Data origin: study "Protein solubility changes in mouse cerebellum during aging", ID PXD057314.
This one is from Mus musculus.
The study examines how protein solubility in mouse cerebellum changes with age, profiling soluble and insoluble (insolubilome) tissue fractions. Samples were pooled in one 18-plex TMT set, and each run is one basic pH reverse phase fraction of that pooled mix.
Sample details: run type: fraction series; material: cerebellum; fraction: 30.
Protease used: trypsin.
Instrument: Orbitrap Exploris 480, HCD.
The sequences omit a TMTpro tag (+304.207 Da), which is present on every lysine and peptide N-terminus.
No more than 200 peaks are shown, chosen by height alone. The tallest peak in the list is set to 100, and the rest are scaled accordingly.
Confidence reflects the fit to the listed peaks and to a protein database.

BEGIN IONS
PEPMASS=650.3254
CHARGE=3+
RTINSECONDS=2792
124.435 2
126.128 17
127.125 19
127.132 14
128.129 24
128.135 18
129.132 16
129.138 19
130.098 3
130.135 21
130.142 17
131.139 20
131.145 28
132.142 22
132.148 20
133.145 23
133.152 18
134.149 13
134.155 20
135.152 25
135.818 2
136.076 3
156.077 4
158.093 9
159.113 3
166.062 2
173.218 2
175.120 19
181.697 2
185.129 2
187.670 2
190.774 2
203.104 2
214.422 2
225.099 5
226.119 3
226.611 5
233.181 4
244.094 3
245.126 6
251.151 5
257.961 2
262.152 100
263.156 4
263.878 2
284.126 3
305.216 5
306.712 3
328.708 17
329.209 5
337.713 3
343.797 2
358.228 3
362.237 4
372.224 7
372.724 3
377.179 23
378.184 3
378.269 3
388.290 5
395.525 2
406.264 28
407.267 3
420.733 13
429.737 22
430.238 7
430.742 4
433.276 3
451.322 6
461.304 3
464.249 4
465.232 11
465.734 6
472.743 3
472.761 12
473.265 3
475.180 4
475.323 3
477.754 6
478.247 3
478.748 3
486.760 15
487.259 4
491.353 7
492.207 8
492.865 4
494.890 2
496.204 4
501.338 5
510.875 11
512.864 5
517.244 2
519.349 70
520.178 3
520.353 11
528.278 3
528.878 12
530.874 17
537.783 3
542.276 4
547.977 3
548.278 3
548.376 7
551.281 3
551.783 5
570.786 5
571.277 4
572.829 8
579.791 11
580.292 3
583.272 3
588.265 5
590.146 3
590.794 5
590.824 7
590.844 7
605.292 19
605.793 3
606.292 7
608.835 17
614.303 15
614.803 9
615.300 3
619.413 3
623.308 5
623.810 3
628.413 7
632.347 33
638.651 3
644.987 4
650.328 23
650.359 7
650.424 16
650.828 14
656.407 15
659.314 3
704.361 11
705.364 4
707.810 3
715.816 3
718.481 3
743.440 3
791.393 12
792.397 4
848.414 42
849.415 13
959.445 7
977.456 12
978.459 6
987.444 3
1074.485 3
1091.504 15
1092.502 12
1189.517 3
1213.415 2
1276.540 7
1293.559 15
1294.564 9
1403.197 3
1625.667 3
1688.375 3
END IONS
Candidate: TLHSDNEGSVIDDSR
ID confidence: 0.99
Modifications: only the fixed ones | Calculated mass: 1947.9459 Da | Explained intensity: 75% | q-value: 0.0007 | Protein's organism: Mus musculus | Stretches of unproven order: none
Labelled peaks: 126.128 = reporter ion, 127.125 = reporter ion, 127.132 = reporter ion, 128.129 = reporter ion, 128.135 = reporter ion, 129.132 = reporter ion, 129.138 = reporter ion, 130.135 = reporter ion, 130.142 = reporter ion, 131.139 = reporter ion, 131.145 = reporter ion, 132.142 = reporter ion, 132.148 = reporter ion, 133.145 = reporter ion, 133.152 = reporter ion, 134.149 = reporter ion, 134.155 = reporter ion, 135.152 = reporter ion, 158.093 = y1-NH3+, 175.120 = y1+, 225.099 = HS internal, 244.094 = NE internal, 245.126 = y2-NH3+, 251.151 = LH internal, 262.152 = y2+, 263.156 = y2+ iso1, 305.216 = whole tag, 328.708 = b3++, 329.209 = b3++ iso1, 372.224 = b4++, 372.724 = b4++ iso1, 377.179 = y3+, 378.184 = y3+ iso1, 378.269 = a1+, 406.264 = b1+, 407.267 = b1+ iso1, 420.733 = b5-H2O++, 429.737 = b5++, 430.238 = b5++ iso1, 430.742 = b5++ iso2, 475.180 = y4-NH3+, 477.754 = b6-H2O++, 478.247 = b6-NH3++, 478.748 = b6-NH3++ iso1, 486.760 = b6++, 487.259 = b6++ iso1, 491.353 = a2+, 492.207 = y4+, 501.338 = b2-H2O+, 519.349 = b2+, 520.353 = b2+ iso1, 542.276 = b7-H2O++, 551.281 = b7++, 551.783 = b7++ iso1, 570.786 = b8-H2O++, 571.277 = b8-NH3++, 579.791 = b8++, 580.292 = b8++ iso1, 588.265 = y5-NH3+, 605.292 = y5+, 606.292 = y5+ iso1, 614.303 = b9-H2O++, 614.803 = b9-H2O++ iso1, 615.300 = b9-H2O++ iso2, 623.308 = b9++, 623.810 = b9++ iso1, 628.413 = a3+, 650.328 = prec+++, 656.407 = b3+, 704.361 = y6+, 705.364 = y6+ iso1, 715.816 = y13++, 743.440 = b4+, 791.393 = y7+, 792.397 = y7+ iso1, 848.414 = y8+, 849.415 = y8+ iso1, 959.445 = y9-H2O+, 977.456 = y9+, 978.459 = y9+ iso1, 1091.504 = y10+, 1092.502 = y10+ iso1, 1276.540 = y12-NH3+, 1293.559 = y12+, 1294.564 = y12+ iso1